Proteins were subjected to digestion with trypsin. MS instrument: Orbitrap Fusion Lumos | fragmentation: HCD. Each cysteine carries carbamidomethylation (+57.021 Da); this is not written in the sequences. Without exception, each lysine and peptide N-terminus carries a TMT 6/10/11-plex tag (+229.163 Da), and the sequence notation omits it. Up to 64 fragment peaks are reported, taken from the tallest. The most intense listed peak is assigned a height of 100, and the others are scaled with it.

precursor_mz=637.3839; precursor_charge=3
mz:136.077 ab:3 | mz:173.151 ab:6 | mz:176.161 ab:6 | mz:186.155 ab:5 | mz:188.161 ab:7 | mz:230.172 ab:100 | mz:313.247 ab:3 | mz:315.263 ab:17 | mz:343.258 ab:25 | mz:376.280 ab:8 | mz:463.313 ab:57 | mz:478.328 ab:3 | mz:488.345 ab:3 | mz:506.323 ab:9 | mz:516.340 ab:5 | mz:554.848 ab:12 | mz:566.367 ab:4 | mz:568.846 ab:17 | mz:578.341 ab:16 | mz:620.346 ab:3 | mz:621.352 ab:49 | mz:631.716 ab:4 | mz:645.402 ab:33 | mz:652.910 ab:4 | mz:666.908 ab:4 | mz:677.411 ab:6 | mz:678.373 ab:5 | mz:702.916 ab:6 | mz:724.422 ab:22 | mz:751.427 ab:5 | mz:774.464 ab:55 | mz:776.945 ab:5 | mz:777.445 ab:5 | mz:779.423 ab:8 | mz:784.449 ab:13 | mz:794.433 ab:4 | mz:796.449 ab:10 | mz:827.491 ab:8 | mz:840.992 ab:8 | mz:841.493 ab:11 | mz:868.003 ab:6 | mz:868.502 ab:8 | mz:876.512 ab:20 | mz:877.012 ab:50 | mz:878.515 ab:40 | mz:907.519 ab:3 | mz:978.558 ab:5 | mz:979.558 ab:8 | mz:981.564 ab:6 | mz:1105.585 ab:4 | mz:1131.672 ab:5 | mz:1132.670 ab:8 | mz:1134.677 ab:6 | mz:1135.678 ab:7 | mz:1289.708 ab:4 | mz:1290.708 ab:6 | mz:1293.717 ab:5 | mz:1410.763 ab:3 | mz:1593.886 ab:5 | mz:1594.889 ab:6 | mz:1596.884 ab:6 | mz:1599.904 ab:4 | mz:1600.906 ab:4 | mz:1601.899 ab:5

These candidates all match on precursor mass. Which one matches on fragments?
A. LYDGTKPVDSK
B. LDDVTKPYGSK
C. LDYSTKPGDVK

A (LYDGTKPVDSK). Matched b and y ions: 17 for A, 5 for B and 5 for C.

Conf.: confident
Assignments: 376.28 (y1) | 463.31 (y2) | 578.34 (y3) | 677.41 (y4) | 774.46 (y5) | 566.37 (y6²⁺) | 645.40 (y8²⁺) | 702.92 (y9²⁺) | 784.45 (y10²⁺) | 343.26 (b1) | 506.32 (b2) | 621.35 (b3) | 678.37 (b4) | 779.42 (b5) | 568.85 (b6²⁺) | 666.91 (b8²⁺) | 724.42 (b9²⁺) | 315.26 (a1) | 478.33 (a2) | 751.43 (a5) | 631.72 (p-NH3³⁺) | 516.34 (internal GTK) | 136.08 (imm. Y) | 230.17 (whole tag)